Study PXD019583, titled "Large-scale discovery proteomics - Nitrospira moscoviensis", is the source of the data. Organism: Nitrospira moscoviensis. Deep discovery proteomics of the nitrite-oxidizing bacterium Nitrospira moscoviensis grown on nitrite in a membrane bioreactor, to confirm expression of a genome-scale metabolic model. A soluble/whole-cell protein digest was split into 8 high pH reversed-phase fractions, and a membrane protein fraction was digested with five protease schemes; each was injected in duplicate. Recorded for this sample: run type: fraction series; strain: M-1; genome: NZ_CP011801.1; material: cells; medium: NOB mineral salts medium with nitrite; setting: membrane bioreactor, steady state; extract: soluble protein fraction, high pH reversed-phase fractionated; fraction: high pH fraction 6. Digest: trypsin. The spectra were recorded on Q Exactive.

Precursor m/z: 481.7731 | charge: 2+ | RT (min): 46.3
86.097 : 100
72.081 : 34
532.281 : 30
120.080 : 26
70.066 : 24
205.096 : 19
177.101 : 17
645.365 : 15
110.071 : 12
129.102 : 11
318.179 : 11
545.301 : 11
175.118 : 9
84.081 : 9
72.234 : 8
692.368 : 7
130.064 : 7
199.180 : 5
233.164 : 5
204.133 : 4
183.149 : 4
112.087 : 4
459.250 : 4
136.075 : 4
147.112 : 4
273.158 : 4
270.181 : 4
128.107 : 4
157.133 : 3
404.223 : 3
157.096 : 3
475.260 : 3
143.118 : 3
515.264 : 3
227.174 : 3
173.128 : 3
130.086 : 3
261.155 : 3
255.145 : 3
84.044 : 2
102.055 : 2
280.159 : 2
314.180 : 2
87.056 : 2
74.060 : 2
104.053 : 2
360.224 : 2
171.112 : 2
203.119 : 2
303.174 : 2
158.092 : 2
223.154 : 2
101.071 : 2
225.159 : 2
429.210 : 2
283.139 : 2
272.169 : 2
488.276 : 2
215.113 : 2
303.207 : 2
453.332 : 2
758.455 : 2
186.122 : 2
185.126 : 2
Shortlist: {"GFLLGATAGR": 0.99}
Error: -3.0 ppm; Backbone bonds with an ion: 7 of 9; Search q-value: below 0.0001; Source protein: Pyruvate dehydrogenase E1 component (pdhA, A0A0K2GIK6); Protein positions: 626-635; Protein's organism: Nitrospira moscoviensis; Residues whose order the peaks leave open: G1-F2, A8-G9
Peak labels: 175.12 y1+ | 303.17 y3+ | 404.22 y4+ | 475.26 y5+ | 532.28 y6+ | 645.37 y7+ | 758.46 y8+ | 205.10 b2+ | 318.18 b3+ | 158.09 y1-NH3+ | 215.11 y2-NH3+ | 314.18 y7-H2O++ | 177.10 a2+ | 143.12 int(LG-CO) | 171.11 int(LG) | 199.18 int(LL-CO) | 227.17 int(LL) | 74.06 Imm-T | 86.10 Imm-L/I | 112.09 Imm-R-NH3 | 120.08 Imm-F